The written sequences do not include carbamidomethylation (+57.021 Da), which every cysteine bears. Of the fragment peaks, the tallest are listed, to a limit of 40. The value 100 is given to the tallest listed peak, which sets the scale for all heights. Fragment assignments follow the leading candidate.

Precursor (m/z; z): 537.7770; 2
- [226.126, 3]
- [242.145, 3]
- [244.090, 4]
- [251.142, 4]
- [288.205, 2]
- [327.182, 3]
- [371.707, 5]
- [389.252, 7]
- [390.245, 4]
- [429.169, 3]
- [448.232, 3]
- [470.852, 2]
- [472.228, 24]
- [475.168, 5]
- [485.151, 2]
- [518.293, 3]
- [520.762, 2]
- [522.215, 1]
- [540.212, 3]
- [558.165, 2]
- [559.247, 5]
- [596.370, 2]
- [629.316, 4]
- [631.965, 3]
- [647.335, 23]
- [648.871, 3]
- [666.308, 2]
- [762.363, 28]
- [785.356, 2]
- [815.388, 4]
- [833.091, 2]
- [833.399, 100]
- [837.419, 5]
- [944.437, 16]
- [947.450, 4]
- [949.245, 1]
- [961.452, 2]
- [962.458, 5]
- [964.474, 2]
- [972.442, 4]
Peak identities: 288.21 (y(2) +LR); 389.25 (y(3) +T); 518.29 (y(4) +E); 647.34 (y(5) +E); 762.36 (y(6) +D); 833.40 (y(7) +A); 961.45 (y(8) +Q); 815.39 (y(7)-18); 944.44 (y(8)-17); 472.23 (y(8)-18^2); 475.17 (int(DEET))
Sequence: LQADEETLR
Match probability: 0.99
Precursor error: +3.9 ppm; Cleavages seen: 7 of 8; Protein's organism: Brucella abortus

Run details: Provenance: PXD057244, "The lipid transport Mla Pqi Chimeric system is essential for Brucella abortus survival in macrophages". Sample: Brucella abortus. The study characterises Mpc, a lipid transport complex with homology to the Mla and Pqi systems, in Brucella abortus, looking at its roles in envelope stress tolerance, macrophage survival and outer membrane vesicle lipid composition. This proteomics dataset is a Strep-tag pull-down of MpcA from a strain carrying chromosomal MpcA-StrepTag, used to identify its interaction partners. The sample: material: cell lysate; extract: Strep-tag affinity pull-down of MpcA (MagStrep XT beads). The proteins had been digested by trypsin. Data acquired on timsTOF Pro.